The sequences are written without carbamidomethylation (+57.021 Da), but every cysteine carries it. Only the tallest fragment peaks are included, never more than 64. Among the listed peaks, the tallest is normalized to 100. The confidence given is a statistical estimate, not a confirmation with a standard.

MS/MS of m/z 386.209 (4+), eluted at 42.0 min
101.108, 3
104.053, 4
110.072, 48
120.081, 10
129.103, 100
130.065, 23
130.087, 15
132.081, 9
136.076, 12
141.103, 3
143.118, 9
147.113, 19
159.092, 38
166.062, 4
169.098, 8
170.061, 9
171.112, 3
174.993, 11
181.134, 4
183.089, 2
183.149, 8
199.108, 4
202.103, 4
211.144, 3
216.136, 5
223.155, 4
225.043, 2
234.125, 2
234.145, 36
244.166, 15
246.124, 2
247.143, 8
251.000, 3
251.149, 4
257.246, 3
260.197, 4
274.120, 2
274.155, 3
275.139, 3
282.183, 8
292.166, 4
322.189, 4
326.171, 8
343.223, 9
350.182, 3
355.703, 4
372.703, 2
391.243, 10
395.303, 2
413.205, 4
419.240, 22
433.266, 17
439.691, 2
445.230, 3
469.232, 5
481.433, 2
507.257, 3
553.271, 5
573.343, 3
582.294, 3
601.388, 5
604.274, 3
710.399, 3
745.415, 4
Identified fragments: [(101.108, "a_1"), (110.072, "imm. H"), (129.103, "y_1-H2O"), (130.087, "y_1-NH3"), (136.076, "imm. Y"), (147.113, "y_1"), (159.092, "imm. W"), (202.103, "y_3-NH3++"), (216.136, "y_2-H2O"), (234.145, "y_2"), (274.155, "b_2-H2O"), (275.139, "b_2-NH3"), (282.183, "internal PAI"), (292.166, "b_2"), (322.189, "internal AIH"), (326.171, "internal PLD"), (355.703, "b_6++"), (413.205, "internal PLDS"), (419.240, "internal PAIH"), (507.257, "y_4"), (573.343, "b_5"), (604.274, "y_5-H2O"), (710.399, "b_6")]
First choice: KYPAIHPLDSWSK
Match confidence: 0.99
Chemical formula: C73H108N18O19
Bonds covered: 6 of 12

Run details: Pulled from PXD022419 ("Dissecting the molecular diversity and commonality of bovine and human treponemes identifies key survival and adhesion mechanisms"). Sample details: organism: Treponema pedis; material: cell pellet. Proteins were proteolysed with trypsin. Instrument of acquisition: Q Exactive.